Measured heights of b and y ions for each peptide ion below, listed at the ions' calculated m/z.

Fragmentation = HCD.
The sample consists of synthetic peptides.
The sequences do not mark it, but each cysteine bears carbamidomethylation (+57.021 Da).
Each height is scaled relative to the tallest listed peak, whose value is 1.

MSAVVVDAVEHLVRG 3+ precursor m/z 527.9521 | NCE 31
597.336 ... 1.000 [y11++],
547.801 ... 0.710 [y10++],
995.527 ... 0.560 [y9],
725.904 ... 0.500 [y14++],
682.388 ... 0.420 [y13++],
710.394 ... 0.380 [y6],
1094.595 ... 0.360 [y10],
498.267 ... 0.330 [y9++],
646.870 ... 0.330 [y12++],
219.080 ... 0.290 [b2],
290.117 ... 0.270 [b3],
581.352 ... 0.220 [y5],
809.463 ... 0.190 [y7],
880.500 ... 0.190 [y8],
444.293 ... 0.140 [y4],
440.754 ... 0.120 [y8++],
331.209 ... 0.110 [y3],
1193.664 ... 0.100 [y11],
232.140 ... 0.090 [y2],
389.185 ... 0.070 [b4],
488.254 ... 0.050 [b5],
355.701 ... 0.040 [y6++]

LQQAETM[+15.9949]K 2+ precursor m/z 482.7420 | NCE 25
723.334 ... 1.000 [y6],
242.150 ... 0.660 [b2],
595.276 ... 0.350 [y5],
426.200 ... 0.280 [y7++],
395.196 ... 0.150 [y3],
370.208 ... 0.110 [b3],
851.393 ... 0.070 [y7]

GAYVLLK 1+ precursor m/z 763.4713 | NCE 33
292.129 ... 1.000 [b3],
391.198 ... 0.990 [b4],
504.282 ... 0.560 [b5],
373.281 ... 0.340 [y3],
260.197 ... 0.270 [y2],
147.113 ... 0.200 [y1],
472.349 ... 0.120 [y4],
617.366 ... 0.110 [b6],
635.413 ... 0.040 [y5]

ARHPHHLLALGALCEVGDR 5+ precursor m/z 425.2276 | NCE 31
602.346 ... 1.000 [b11++],
517.294 ... 0.850 [b9++],
347.167 ... 0.820 [y3],
425.233 ... 0.700 [b7++],
481.775 ... 0.610 [b8++],
368.691 ... 0.510 [b6++],
446.236 ... 0.500 [y4],
175.119 ... 0.450 [y1],
637.865 ... 0.400 [b12++],
575.278 ... 0.300 [y5],
599.316 ... 0.280 [b5],
573.836 ... 0.190 [b10++],
735.309 ... 0.110 [y6],
365.204 ... 0.100 [b3],
736.375 ... 0.060 [b6],
228.146 ... 0.050 [b2],
290.146 ... 0.040 [y2],
401.900 ... 0.040 [b11+++],
321.519 ... 0.030 [b8+++],
345.198 ... 0.030 [b9+++],
368.158 ... 0.030 [y6++],
849.459 ... 0.030 [b7],
223.622 ... 0.020 [y4++],
246.130 ... 0.020 [b6+++],
300.162 ... 0.020 [b5++],
694.407 ... 0.020 [b13++]

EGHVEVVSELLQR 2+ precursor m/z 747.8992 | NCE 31
1072.600 ... 1.000 [y9],
324.130 ... 0.810 [b3],
1171.668 ... 0.570 [y10],
844.489 ... 0.460 [y7],
943.557 ... 0.420 [y8],
654.867 ... 0.300 [y11++],
745.420 ... 0.290 [y6],
423.199 ... 0.250 [b4],
552.241 ... 0.200 [b5],
651.310 ... 0.180 [b6],
175.119 ... 0.090 [y1],
529.346 ... 0.070 [y4],
658.388 ... 0.050 [y5],
750.378 ... 0.050 [b7],
683.378 ... 0.040 [y12++]

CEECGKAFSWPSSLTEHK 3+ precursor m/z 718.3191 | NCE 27
898.463 ... 1.000 [y8],
449.735 ... 0.650 [y8++],
801.410 ... 0.240 [y7],
542.775 ... 0.230 [y9++],
1069.408 ... 0.200 [b9],
932.438 ... 0.170 [y16++],
1255.487 ... 0.170 [b10],
290.081 ... 0.140 [b2],
714.378 ... 0.120 [y6],
1084.542 ... 0.090 [y9],
419.123 ... 0.080 [b3],
284.172 ... 0.070 [y2],
535.208 ... 0.070 [b9++],
982.376 ... 0.070 [b8],
1171.574 ... 0.070 [y10],
147.113 ... 0.060 [y1],
628.247 ... 0.060 [b10++],
867.917 ... 0.060 [y15++],
401.209 ... 0.050 [y7++],
514.262 ... 0.050 [y4],
627.346 ... 0.050 [y5],
764.270 ... 0.040 [b6],
579.154 ... 0.030 [b4],
586.291 ... 0.030 [y10++],
636.175 ... 0.030 [b5],
676.774 ... 0.030 [b11++],
835.307 ... 0.030 [b7],
996.960 ... 0.030 [y17++]

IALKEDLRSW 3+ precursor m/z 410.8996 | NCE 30
467.243 ... 1.000 [y7++],
805.384 ... 0.940 [y6],
559.304 ... 0.760 [y9++],
561.314 ... 0.550 [y4],
933.479 ... 0.390 [y7],
676.341 ... 0.330 [y5],
523.785 ... 0.320 [y8++],
185.128 ... 0.210 [b2],
448.230 ... 0.090 [y3],
205.097 ... 0.050 [y1],
292.129 ... 0.040 [y2],
670.377 ... 0.020 [b6],
298.213 ... 0.010 [b3]

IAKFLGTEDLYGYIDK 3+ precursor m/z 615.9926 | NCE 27
758.372 ... 1.000 [y6],
595.309 ... 0.860 [y5],
975.515 ... 0.420 [b9],
986.483 ... 0.290 [y8],
262.140 ... 0.220 [y2],
488.261 ... 0.210 [b9++],
871.456 ... 0.190 [y7],
866.943 ... 0.150 [y15++],
831.425 ... 0.140 [y14++],
1088.599 ... 0.120 [b10],
185.128 ... 0.110 [b2],
375.224 ... 0.110 [y3],
573.376 ... 0.110 [b5],
379.690 ... 0.100 [y6++],
538.287 ... 0.100 [y4],
460.292 ... 0.070 [b4],
731.445 ... 0.070 [b7],
147.113 ... 0.060 [y1],
1115.526 ... 0.060 [y9],
860.488 ... 0.050 [b8],
630.397 ... 0.040 [b6],
313.223 ... 0.030 [b3],
1273.595 ... 0.030 [y11],
366.226 ... 0.020 [b7++],
430.747 ... 0.020 [b8++],
436.232 ... 0.020 [y7++],
544.803 ... 0.020 [b10++],
1386.679 ... 0.020 [y12],
1533.747 ... 0.010 [y13]

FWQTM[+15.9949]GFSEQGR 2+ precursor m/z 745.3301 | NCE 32
780.363 ... 1.000 [y7],
334.155 ... 0.900 [b2],
576.274 ... 0.680 [y5],
1028.447 ... 0.660 [y9],
1156.505 ... 0.400 [y10],
360.199 ... 0.320 [y3],
927.399 ... 0.310 [y8],
723.342 ... 0.220 [y6],
232.140 ... 0.210 [y2],
462.214 ... 0.170 [b3],
489.242 ... 0.170 [y4],
175.119 ... 0.090 [y1],
563.261 ... 0.070 [b4],
514.727 ... 0.040 [y9++],
578.756 ... 0.040 [y10++],
464.203 ... 0.030 [y8++],
671.796 ... 0.030 [y11++]

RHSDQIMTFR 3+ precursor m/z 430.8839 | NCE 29
554.276 ... 1.000 [y4],
624.285 ... 0.680 [b5],
423.235 ... 0.500 [y3],
496.226 ... 0.470 [b4],
312.646 ... 0.370 [b5++],
248.617 ... 0.330 [b4++],
667.360 ... 0.230 [y5],
175.119 ... 0.150 [y1],
294.167 ... 0.120 [b2],
737.369 ... 0.110 [b6],
322.187 ... 0.100 [y2],
147.587 ... 0.060 [b2++],
381.199 ... 0.040 [b3],
795.418 ... 0.040 [y6],
191.103 ... 0.030 [b3++],
369.188 ... 0.020 [b6++]

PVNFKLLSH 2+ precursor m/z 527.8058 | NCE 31
156.077 ... 1.000 [y1],
858.483 ... 0.190 [y7],
243.109 ... 0.180 [y2],
197.128 ... 0.170 [b2],
429.745 ... 0.090 [y7++],
311.171 ... 0.080 [b3],
479.279 ... 0.070 [y8++],
469.277 ... 0.060 [y4],
597.372 ... 0.060 [y5],
744.440 ... 0.060 [y6],
356.193 ... 0.050 [y3],
899.535 ... 0.050 [b8],
812.503 ... 0.040 [b7],
957.552 ... 0.040 [y8],
458.240 ... 0.030 [b4],
586.335 ... 0.030 [b5],
699.419 ... 0.020 [b6]

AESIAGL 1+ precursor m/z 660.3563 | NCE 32
288.119 ... 1.000 [b3],
201.087 ... 0.580 [b2],
401.203 ... 0.227 [b4],
260.160 ... 0.216 [y3],
189.123 ... 0.102 [y2],
132.102 ... 0.091 [y1],
472.240 ... 0.080 [b5],
529.262 ... 0.034 [b6],
460.277 ... 0.023 [y5]